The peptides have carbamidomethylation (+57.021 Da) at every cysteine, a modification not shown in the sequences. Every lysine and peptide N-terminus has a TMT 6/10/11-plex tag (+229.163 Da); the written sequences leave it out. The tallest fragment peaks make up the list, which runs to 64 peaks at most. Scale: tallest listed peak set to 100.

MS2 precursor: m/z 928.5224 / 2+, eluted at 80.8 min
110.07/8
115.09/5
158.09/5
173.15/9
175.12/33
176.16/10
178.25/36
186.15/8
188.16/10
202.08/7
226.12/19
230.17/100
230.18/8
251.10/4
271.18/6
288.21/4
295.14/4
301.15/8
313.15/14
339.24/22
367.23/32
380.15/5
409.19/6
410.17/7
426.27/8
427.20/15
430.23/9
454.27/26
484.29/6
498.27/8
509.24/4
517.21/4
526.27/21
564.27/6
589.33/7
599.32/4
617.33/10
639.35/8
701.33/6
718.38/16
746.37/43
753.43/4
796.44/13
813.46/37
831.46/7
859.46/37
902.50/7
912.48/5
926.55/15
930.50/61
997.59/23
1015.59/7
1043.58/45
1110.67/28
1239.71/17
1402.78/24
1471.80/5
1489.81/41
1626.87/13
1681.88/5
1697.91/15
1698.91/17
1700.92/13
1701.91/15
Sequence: HSYELALPQSNVIR
How sure: 99%
Close rivals: none close
PTMs: only the fixed ones
Theoretical neutral mass: 1855.0155 Da
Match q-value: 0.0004
Organism: Desulfitobacterium hafniense
Termini: one end was not made by the enzyme
Residues the ladder does not order: P8-V12
Fragment ions:
  110.07 imm(H)
  158.09 y_1-NH3
  175.12 y_1
  202.08 int(SN)
  226.12 int(PQ)
  230.17 cleaved tag
  251.10 int(SY)
  271.18 y_2-NH3
  288.21 y_2
  295.14 int(PQS-H2O)
  301.15 int(SNV)
  313.15 int(PQS)
  339.24 a_1
  367.23 b_1
  380.15 int(SYE)
  426.27 a_2
  427.20 int(PQSN)
  454.27 b_2
  484.29 y_4-NH3
  526.27 int(PQSNV)
  589.33 a_3
  599.32 b_3-H2O
  617.33 b_3
  639.35 int(PQSNVI)
  718.38 a_4
  746.37 b_4
  796.44 y_7-NH3
  813.46 y_7
  831.46 a_5
  859.46 b_5
  902.50 a_6
  912.48 b_6-H2O
  926.55 y_8
  930.50 b_6
  997.59 y_9
  1015.59 a_7
  1043.58 b_7
  1110.67 y_10
  1239.71 y_11
  1402.78 y_12
  1471.80 y_13-H2O
  1489.81 y_13

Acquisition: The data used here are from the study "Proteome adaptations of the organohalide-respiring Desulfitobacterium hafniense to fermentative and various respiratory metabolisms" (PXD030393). Material from Desulfitobacterium hafniense DCB-2 was analysed. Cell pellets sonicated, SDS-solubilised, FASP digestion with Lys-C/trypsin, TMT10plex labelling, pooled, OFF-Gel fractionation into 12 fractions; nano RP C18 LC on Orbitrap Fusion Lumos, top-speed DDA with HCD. Proteolytic enzyme: trypsin. Which instrument and fragmentation? Orbitrap Fusion Lumos and HCD.